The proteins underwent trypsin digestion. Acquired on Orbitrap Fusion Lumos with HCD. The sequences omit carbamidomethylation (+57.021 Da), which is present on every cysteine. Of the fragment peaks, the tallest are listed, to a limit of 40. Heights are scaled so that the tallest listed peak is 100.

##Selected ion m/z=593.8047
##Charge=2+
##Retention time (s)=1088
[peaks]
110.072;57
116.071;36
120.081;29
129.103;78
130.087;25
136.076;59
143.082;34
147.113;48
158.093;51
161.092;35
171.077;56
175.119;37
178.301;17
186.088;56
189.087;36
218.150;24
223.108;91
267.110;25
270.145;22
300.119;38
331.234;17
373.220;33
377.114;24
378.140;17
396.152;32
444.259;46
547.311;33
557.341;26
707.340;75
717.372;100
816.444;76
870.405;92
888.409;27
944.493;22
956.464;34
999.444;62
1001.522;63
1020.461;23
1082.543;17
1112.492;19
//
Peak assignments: 158.093 a2, 175.119 y1, 186.088 b2, 270.145 APT internal, 373.220 y3, 444.259 y4, 557.341 y5, 717.372 y6, 816.444 y7, 944.493 y8, 1001.522 y9
Call: NAGQVCIAPTR
Confidence: 0.99
Mods: only the fixed ones
Molecular formula: C48H83N17O16S
Calculated monoisotopic mass: 1185.5924 Da
Mass error: +2.0 ppm
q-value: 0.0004
Stretches of unproven order: N1-A2, P9-T10
Looks chimeric with: STEYCTDIAK (2+, m/z 594.27): 147.113 y1, 189.087 b2, 218.150 y2, 331.234 y3, 547.311 y5, 707.340 y6, 870.405 y7, 999.444 y8